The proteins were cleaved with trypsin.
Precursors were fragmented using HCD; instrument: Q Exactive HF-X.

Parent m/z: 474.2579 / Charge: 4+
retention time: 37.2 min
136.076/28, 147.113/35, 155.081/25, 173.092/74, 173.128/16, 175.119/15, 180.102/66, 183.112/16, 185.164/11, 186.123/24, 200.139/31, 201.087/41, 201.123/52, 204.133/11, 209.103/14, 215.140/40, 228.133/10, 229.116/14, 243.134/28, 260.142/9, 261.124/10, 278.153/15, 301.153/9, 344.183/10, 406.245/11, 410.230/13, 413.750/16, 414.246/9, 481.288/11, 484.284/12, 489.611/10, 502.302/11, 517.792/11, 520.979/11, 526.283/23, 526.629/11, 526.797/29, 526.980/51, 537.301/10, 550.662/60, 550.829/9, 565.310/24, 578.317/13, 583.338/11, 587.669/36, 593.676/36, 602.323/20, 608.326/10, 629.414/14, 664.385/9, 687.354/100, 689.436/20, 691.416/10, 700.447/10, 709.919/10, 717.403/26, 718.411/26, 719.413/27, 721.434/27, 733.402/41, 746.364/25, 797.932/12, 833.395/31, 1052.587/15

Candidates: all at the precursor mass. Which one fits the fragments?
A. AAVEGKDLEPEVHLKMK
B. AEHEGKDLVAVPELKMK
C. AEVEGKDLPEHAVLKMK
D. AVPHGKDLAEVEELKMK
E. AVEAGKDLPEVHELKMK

Answer: C
b and y ions with a match: 5 for A, 6 for B, 13 for C, 4 for D and 6 for E.

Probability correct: 99%
Annotated peaks: 147.113: y1+; 173.092: a2+; 201.087: b2+; 260.142: y2-H2O+; 261.124: y2-NH3+; 278.153: y2+; 406.245: y3+; 413.750: y7++; 502.302: y4-NH3+; 517.792: y9-H2O++; 526.797: y9++; 565.310: y15+++; 583.338: y10++; 608.326: y16+++; 689.436: y6+; 733.402: y13++; 797.932: y14++; 1052.587: y9+